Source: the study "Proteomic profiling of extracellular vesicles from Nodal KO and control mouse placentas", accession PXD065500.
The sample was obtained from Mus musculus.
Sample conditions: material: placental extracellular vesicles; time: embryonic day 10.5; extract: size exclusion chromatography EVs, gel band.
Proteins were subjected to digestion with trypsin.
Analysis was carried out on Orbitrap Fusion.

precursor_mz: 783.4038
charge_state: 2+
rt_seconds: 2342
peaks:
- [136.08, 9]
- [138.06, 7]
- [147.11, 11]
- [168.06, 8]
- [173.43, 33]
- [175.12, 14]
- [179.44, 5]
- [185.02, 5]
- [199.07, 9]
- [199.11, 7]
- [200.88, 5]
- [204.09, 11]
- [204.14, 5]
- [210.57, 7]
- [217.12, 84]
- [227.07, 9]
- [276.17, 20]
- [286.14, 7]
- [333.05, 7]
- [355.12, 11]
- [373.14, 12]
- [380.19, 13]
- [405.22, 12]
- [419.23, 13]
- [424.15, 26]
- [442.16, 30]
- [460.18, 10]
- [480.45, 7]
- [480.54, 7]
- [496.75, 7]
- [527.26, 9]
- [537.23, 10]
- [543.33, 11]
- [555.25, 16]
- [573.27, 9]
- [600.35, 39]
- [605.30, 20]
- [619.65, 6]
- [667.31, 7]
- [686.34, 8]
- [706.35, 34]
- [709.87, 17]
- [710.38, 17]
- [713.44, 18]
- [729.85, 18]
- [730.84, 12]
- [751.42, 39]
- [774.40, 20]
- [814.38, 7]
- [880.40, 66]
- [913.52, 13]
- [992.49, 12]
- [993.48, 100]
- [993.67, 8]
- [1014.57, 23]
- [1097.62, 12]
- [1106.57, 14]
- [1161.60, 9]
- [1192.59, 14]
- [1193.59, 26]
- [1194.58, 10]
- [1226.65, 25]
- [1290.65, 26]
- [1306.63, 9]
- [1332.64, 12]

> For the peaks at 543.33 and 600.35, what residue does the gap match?
The difference is 57.02, which corresponds to glycine (G), residue mass 57.02.

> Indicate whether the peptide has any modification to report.
Yes - oxidation on M4.

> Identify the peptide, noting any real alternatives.
FKEM(+15.99)TEALGPGTIR 0.99

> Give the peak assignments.
600.35,y6
751.42,parent-CH4SO^2
1290.65,y12
1226.65,y12-CH4SO
1014.57,y10
276.17,b2
774.40,parent-H2O^2
713.44,y7
710.38,y13^2 iso1
709.87,y13^2
175.12,y1
913.52,y9
405.22,b3
1097.62,y11-CH4SO
543.33,y5
1161.60,y11

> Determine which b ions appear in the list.
b2 and b3.

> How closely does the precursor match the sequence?
The error is +0.7 ppm relative to the theoretical m/z of 783.4032.

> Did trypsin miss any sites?
Cleavage was missed after K2, for a total of 1.